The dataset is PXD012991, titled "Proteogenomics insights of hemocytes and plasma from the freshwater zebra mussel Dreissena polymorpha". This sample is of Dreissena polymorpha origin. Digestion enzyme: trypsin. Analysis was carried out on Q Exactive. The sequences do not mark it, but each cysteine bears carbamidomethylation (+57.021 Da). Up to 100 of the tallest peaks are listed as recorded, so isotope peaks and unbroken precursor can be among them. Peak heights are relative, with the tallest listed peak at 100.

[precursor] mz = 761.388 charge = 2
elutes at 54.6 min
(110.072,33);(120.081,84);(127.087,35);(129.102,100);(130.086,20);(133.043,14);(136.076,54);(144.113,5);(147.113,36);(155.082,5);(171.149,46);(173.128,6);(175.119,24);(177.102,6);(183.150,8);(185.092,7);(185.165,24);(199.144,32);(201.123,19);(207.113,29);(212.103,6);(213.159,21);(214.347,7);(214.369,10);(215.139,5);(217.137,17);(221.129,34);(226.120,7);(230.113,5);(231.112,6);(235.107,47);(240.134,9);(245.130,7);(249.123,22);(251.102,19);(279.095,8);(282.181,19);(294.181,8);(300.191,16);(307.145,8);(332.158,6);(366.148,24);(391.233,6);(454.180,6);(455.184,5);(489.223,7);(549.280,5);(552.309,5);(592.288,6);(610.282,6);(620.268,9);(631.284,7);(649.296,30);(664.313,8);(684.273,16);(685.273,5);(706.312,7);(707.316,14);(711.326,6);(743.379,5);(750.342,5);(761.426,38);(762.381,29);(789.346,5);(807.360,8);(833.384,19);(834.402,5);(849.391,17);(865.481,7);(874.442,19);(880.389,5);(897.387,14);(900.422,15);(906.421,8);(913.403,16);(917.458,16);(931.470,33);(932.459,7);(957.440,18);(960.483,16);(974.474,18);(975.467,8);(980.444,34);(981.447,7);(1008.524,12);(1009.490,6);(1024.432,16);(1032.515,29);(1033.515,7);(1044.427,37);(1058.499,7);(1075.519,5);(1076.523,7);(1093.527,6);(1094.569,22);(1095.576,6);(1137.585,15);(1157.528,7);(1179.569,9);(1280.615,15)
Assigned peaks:
m/z 120.081: Imm-F
m/z 129.102: y1-H2O
m/z 130.086: y1-NH3
m/z 133.043: Imm-C(cam)
m/z 147.113: y1
m/z 171.149: a2
m/z 199.144: b2
m/z 282.181: b3-H2O
m/z 300.191: b3
m/z 592.288: y4
m/z 707.316: y5
m/z 900.422: y7-NH3
m/z 917.458: y7
m/z 957.440: y8-NH3
m/z 974.474: y8
m/z 1058.499: y9-NH3
m/z 1075.519: y9
m/z 1076.523: y9 isotope
First choice: VVTFTGPLDNCK[Carbamyl]K
Est. probability: 90%
Bond coverage: 8 of 12
Species: Dreissena polymorpha
Precursor neutral mass: 1520.761 Da
Residues whose order the peaks leave open: P7-L8, N10-K12